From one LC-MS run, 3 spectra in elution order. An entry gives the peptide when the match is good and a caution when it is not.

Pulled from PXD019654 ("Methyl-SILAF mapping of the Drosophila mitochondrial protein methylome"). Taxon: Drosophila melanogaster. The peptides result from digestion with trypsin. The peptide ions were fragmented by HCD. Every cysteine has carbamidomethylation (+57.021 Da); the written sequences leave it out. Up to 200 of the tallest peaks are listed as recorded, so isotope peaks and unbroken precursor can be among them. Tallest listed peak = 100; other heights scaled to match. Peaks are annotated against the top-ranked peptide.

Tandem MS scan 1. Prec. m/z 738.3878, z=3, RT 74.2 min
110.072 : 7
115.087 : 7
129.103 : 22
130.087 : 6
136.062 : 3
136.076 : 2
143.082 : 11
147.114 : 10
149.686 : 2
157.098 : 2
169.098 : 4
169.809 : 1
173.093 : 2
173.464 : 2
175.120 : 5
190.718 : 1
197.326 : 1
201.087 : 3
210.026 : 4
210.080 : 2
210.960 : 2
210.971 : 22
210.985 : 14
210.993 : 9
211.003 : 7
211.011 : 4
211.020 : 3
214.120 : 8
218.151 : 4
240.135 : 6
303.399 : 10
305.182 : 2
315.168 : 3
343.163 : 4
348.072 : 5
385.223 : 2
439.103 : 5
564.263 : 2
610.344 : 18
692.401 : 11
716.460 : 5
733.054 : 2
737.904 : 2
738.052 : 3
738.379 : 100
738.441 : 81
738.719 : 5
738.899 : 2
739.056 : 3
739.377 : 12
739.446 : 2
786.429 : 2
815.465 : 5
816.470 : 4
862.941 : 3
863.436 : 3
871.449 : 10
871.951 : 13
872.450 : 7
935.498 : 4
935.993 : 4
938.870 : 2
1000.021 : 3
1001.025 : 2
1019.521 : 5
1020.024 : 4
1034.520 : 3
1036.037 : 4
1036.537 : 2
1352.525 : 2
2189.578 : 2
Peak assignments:
| m/z | ion |
|---|---|
| 115.087 | a2 |
| 129.103 | y1-H2O |
| 130.087 | y1-NH3 |
| 136.076 | imm Y |
| 143.082 | b2 |
| 147.114 | y1 |
| 214.120 | b3 |
| 218.151 | y2 |
| 305.182 | y3 |
| 315.168 | a4 |
| 343.163 | b4 |
| 738.052 | prec+++ |
| 862.941 | y15-NH3++ |
| 863.436 | y15-NH3++ isotope |
| 871.449 | y15++ |
| 871.951 | b16-H2O++ |
| 872.450 | b16-H2O++ isotope |
| 935.498 | y16++ |
| 935.993 | y16++ isotope |
| 1000.021 | y17++ |
Plausible peptides:
#1 AAAEKPAGRPMRYPYTFSAK selected as M+1 | highly likely, 90%

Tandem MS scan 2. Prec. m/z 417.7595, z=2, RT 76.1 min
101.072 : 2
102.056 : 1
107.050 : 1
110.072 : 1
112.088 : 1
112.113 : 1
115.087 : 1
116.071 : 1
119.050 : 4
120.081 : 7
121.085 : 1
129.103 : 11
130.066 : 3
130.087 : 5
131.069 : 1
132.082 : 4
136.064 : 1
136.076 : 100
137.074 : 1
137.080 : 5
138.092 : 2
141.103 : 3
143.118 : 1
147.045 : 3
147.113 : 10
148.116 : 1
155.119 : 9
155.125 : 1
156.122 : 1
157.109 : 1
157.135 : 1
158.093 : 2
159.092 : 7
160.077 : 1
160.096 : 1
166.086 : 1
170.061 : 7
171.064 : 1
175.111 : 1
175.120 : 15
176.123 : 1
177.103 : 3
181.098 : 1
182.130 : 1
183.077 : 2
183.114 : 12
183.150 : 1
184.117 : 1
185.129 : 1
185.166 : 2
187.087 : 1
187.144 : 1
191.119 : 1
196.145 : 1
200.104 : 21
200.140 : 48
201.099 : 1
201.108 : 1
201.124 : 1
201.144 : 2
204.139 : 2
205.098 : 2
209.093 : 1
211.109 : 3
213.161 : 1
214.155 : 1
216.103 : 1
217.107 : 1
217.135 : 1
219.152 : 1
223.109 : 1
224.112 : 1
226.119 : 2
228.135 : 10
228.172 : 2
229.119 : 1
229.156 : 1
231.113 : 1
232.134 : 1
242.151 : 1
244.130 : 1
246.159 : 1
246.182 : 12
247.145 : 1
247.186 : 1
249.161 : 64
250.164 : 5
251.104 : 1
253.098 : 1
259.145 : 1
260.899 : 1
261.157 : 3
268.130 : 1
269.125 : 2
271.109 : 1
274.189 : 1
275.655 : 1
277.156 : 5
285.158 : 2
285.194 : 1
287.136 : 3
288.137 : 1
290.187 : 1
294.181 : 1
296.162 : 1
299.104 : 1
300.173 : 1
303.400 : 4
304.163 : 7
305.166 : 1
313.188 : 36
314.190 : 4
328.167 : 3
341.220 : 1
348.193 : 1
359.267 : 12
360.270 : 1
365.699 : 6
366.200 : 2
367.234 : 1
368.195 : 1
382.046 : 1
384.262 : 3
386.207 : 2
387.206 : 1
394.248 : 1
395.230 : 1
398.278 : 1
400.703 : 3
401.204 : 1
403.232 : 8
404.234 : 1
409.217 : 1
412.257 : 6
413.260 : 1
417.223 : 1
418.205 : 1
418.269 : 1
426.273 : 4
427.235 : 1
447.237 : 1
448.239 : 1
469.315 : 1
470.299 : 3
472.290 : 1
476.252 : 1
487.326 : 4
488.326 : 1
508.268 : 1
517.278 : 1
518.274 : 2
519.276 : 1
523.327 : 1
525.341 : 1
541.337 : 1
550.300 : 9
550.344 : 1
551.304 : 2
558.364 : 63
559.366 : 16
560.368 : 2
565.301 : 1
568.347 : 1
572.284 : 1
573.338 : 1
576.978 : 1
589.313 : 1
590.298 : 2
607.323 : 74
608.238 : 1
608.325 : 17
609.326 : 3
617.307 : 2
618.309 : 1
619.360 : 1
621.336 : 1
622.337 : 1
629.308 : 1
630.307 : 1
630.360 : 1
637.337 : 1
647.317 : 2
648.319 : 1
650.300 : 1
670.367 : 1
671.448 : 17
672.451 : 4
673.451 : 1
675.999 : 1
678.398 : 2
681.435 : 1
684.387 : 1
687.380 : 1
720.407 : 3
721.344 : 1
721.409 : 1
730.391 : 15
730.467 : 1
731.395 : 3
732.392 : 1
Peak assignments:
| m/z | ion |
|---|---|
| 101.072 | imm Q |
| 129.103 | y1-H2O |
| 130.087 | y1-NH3 |
| 136.076 | imm Y |
| 137.080 | imm Y isotope |
| 147.113 | y1 |
| 148.116 | y1 isotope |
| 157.135 | int. IA-CO |
| 185.129 | int. IA |
| 185.166 | int. LV-CO |
| 200.104 | int. AQ |
| 201.108 | int. AQ isotope |
| 213.161 | int. LV |
| 214.155 | int. QL-CO |
| 228.172 | y2-H2O |
| 229.156 | y2-NH3 |
| 242.151 | int. QL |
| 246.182 | y2 |
| 247.186 | y2 isotope |
| 249.161 | a2 |
| 250.164 | a2 isotope |
| 259.145 | b2-H2O |
| 277.156 | b2 |
| 313.188 | int. IAQ |
| 314.190 | int. IAQ isotope |
| 341.220 | int. QLV |
| 348.193 | b3 |
| 359.267 | y3 |
| 360.270 | y3 isotope |
| 412.257 | int. AQLV |
| 413.260 | int. AQLV isotope |
| 426.273 | int. IAQL |
| 469.315 | y4-H2O |
| 470.299 | y4-NH3 |
| 476.252 | b4 |
| 487.326 | y4 |
| 488.326 | y4 isotope |
| 541.337 | y5-NH3 |
| 558.364 | y5 |
| 559.366 | y5 isotope |
| 560.368 | y5 2nd isotope |
| 671.448 | y6 |
| 672.451 | y6 isotope |
| 673.451 | y6 2nd isotope |
Plausible peptides:
#1 YIAQLVK | almost certain, 99%

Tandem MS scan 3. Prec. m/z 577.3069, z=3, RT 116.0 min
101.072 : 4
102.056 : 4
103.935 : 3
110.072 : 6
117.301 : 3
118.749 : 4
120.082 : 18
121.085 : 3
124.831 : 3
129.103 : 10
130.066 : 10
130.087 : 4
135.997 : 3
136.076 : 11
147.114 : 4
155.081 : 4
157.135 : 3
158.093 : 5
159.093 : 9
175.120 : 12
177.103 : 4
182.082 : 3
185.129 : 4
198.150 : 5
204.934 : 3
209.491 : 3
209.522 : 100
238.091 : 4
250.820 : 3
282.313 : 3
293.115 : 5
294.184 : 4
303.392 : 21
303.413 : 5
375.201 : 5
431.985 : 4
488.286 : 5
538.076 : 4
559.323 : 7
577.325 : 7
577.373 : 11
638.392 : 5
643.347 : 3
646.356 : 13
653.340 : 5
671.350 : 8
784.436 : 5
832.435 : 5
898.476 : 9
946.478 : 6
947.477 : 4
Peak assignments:
| m/z | ion |
|---|---|
| 101.072 | imm Q |
| 102.056 | imm E |
| 158.093 | y1-NH3 |
| 159.093 | imm W |
| 175.120 | y1 |
| 375.201 | y3 |
| 488.286 | y4 |
| 559.323 | y5 |
| 646.356 | y6 |
| 653.340 | b6-H2O |
| 671.350 | b6 |
| 784.436 | b7 |
| 832.435 | y7 |
| 898.476 | b8 |
| 946.478 | y8 |
| 947.477 | y8 isotope |
Plausible peptides:
#1 (fo)-RIAQSSINWSALAER | more likely than not, 70%
#2 RIAQS(fo)SINWSALAER | less likely, 5%
#3 RIAQSS(fo)INWSALAER | less likely, 5%